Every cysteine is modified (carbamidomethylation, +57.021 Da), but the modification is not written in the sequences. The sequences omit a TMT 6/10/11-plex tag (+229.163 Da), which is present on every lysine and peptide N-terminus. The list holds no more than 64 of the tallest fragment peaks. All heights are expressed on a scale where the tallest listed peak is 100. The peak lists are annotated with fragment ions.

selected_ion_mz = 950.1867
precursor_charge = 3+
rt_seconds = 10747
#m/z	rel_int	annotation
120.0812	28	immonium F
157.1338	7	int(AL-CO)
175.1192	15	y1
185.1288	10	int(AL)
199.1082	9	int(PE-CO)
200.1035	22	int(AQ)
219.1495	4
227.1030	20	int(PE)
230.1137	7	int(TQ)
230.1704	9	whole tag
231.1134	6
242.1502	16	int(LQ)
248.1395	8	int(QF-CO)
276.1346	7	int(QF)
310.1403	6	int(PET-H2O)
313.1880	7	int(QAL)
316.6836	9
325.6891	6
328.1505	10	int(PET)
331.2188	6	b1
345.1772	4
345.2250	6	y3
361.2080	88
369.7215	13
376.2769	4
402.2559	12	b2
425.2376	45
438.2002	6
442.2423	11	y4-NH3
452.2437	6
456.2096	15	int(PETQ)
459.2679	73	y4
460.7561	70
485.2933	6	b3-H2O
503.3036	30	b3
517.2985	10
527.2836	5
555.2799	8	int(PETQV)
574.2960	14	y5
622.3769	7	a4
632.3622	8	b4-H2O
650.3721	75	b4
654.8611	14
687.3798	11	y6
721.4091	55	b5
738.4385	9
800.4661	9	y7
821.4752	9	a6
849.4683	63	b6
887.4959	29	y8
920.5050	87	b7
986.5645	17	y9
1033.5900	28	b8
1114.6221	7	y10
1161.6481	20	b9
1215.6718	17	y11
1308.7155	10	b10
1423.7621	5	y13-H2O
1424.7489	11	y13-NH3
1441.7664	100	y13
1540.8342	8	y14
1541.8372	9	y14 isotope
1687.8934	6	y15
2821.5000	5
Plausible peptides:
  TATFAQALQFVPETQVSLLDNGLR (99%)
Mods: only the fixed ones | Elemental formula: C125[13C]4H207N32[15N]O39 | Error: +1.7 ppm | Intensity explained: 76% | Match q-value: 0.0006 | Source protein: Cytochrome b-c1 complex subunit 1, mitochondrial (UQCRC1, P31930) | Location: 35-58 | Measured neutral mass: 2847.538 Da | Termini: one end was not made by the enzyme

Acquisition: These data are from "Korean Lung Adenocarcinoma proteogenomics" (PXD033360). Species: Homo sapiens. Recorded for this sample: material: lung tissue; clinical group: never-smoker lung adenocarcinoma without EGFR or ALK alteration; extract: tryptic peptides, high-pH reversed-phase fraction, global proteome; fraction: 14. Peptides were produced with trypsin as the protease. Spectra were recorded on Q Exactive using HCD fragmentation.